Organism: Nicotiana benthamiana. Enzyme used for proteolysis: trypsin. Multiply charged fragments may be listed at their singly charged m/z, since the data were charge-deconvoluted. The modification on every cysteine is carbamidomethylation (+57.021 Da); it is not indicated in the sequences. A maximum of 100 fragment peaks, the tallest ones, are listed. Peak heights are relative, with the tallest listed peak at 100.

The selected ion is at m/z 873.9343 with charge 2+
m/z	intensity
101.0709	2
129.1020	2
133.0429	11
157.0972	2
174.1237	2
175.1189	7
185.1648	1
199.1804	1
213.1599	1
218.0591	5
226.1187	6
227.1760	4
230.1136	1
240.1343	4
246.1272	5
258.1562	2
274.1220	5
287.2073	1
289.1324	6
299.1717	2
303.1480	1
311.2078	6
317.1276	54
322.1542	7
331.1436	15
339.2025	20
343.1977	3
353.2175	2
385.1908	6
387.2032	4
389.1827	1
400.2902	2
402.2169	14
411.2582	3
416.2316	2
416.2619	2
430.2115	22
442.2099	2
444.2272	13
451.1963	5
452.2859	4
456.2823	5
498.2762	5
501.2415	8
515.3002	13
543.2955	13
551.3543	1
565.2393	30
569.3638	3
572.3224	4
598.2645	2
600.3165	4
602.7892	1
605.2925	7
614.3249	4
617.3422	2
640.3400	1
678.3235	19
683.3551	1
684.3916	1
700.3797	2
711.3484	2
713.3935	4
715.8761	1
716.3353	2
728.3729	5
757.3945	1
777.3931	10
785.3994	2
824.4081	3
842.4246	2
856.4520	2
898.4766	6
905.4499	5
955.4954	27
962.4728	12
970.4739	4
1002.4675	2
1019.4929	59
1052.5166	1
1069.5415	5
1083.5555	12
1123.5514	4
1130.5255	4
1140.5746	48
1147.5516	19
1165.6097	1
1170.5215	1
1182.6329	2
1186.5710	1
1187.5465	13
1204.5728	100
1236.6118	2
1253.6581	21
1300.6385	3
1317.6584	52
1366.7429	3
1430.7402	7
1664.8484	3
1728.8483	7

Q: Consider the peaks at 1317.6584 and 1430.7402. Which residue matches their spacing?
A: The difference is 113.0818, which corresponds to leucine or isoleucine (L/I), residue mass 113.0841.

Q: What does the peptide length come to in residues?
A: A total of 16 residues.

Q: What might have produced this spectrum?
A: VGCILGQGGQVINEM[+15.9949]R
Confidence in the match: confident, 99%

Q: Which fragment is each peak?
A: imm(Q) at 101.0709; a2 at 129.1020; imm(C(cam)) at 133.0429; b2 at 157.0972; y1 at 175.1189; int(VI-CO) at 185.1648; int(IL-CO) at 199.1804; int(VI) at 213.1599; int(GC) at 218.0591; int(IL) at 227.1760; int(CI-CO) at 246.1272; y2-CH4SO at 258.1562; int(CI) at 274.1220; a3 at 289.1324; int(LGQ) at 299.1717; b3 at 317.1276; y2 at 322.1542; int(GCI) at 331.1436; int(CIL) at 387.2032; a4 at 402.2169; b4 at 430.2115; int(GCIL) at 444.2272; y3 at 451.1963; y9-H2O(2+) at 501.2415; a5 at 515.3002; b5 at 543.2955; y4 at 565.2393; a6 at 572.3224; b6 at 600.3165; y11(2+) at 602.7892; y5-CH4SO at 614.3249; y5 at 678.3235; a7 at 700.3797; b7-NH3 at 711.3484; y6-CH4SO at 713.3935; y13(2+) at 715.8761; b7 at 728.3729; y6 at 777.3931; b8 at 785.3994; y15(2+) at 824.4081; b9 at 842.4246; y8-CH4SO at 898.4766; y7 at 905.4499; y9-CH4SO at 955.4954; y8 at 962.4728; b10 at 970.4739; y9-NH3 at 1002.4675; y9 at 1019.4929; b11-NH3 at 1052.5166; b11 at 1069.5415; y10-CH4SO at 1083.5555; y10-NH3 at 1130.5255; y11-CH4SO at 1140.5746; y10 at 1147.5516; b12-NH3 at 1165.6097; b12 at 1182.6329; y11-H2O at 1186.5710; y11-NH3 at 1187.5465; y11 at 1204.5728; y12-CH4SO at 1253.6581; y12-NH3 at 1300.6385; y12 at 1317.6584; y13-CH4SO at 1366.7429; y13 at 1430.7402

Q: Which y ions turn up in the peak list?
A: y1, y2, y3, y4, y5, y6, y7, y8, y9, y10, y11, y12, y13 and y15.

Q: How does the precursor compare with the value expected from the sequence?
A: Error -0.7 ppm vs. calculated m/z 873.9349.

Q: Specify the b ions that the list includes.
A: b2, b3, b4, b5, b6, b7, b8, b9, b10, b11 and b12.